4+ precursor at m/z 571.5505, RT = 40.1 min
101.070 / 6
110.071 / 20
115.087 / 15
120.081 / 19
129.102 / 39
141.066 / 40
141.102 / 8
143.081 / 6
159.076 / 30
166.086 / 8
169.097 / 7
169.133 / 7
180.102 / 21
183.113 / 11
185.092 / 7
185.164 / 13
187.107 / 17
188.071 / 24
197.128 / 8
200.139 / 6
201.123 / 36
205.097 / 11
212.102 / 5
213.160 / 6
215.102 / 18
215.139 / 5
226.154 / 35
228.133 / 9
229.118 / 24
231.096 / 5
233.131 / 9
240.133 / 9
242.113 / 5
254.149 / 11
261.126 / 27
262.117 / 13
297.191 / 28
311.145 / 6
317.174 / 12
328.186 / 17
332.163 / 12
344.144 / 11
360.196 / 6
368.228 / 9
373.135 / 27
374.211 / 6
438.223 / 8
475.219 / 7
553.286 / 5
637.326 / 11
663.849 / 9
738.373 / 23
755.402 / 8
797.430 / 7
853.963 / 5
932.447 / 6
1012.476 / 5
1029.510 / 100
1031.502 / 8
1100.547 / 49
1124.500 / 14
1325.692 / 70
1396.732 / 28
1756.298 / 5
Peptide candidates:
#1 ADLDVIM[Oxidation]IAPKAPGHTVRSEF (prob. 0.99)
Modified residues: oxidation on M7
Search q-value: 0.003
Species: Pseudomonas aeruginosa
Observed mass: 2282.173 Da
Labelled peaks:
imm(H)	110.071
imm(F)	120.081
a2	159.076
y1	166.086
y4-NH3^2	261.126
internal APK	297.191
internal LDV	328.186
internal M[Oxidation]IA	332.163
internal DLD	344.144
internal VIM[Oxidation]	360.196
internal APKA	368.228
internal IM[Oxidation]I	374.211
y7^2	438.223
internal DVIM[Oxidation]	475.219
y5	637.326
y6	738.373
y14^2	755.402
y8	932.447
y9-NH3	1012.476
y9	1029.510
y10	1100.547
y12	1325.692
y13	1396.732

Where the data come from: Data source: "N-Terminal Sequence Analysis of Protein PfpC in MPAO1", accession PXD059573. Organism: Pseudomonas aeruginosa PAO1. Experimental condition: strain: MPAO1; extract: in-gel protease digest. The proteins underwent chymotrypsin digestion. For these measurements the instrument was Q Exactive HF.